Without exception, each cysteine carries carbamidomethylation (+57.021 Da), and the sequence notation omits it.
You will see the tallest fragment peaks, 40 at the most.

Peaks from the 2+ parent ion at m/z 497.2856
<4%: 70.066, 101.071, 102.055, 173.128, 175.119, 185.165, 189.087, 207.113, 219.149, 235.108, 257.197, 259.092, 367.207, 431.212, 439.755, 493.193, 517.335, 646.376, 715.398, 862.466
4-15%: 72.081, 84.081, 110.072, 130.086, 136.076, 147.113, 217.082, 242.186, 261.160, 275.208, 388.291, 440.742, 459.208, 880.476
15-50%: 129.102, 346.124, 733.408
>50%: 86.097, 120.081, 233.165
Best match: LFSEEIKK
Probability correct: 0.99
PTMs: none
Chemical formula: C46H76N10O14
Calculated mass: 992.5542 Da
Share of listed intensity explained: 92%
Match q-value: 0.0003
Measured neutral mass: 992.557 Da
Residues whose order the peaks leave open: none
What each peak is:
84.081 immonium K-NH3
86.097 immonium L/I
102.055 immonium E
120.081 immonium F
129.102 y1-H2O
130.086 y1-NH3
147.113 y1
189.087 int. SE-CO
207.113 int. FS-CO
217.082 int. SE
233.165 a2
235.108 int. FS
242.186 int. IK
257.197 y2-H2O
259.092 int. EE
261.160 b2
275.208 y2
346.124 int. SEE
367.207 y6(2+)
388.291 y3
440.742 y7(2+)
459.208 int. SEEI
493.193 int. FSEE
517.335 y4
646.376 y5
715.398 y6-H2O
733.408 y6
862.466 y7-H2O
880.476 y7

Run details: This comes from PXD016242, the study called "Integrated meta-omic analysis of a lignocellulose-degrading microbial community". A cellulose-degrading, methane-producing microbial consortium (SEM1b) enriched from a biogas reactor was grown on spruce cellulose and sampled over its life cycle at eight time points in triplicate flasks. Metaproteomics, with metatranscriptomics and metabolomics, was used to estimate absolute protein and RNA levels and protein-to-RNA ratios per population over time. Sample details: organism: SEM1b microbial consortium (Ruminiclostridium thermocellum, Coprothermobacter proteolyticus, Methanothermobacter thermautotrophicus and others); material: cells from culture; medium: spruce cellulose medium; time: 23 h. Proteolytic enzyme: trypsin. The instrument was Q Exactive, and the fragmentation method was HCD.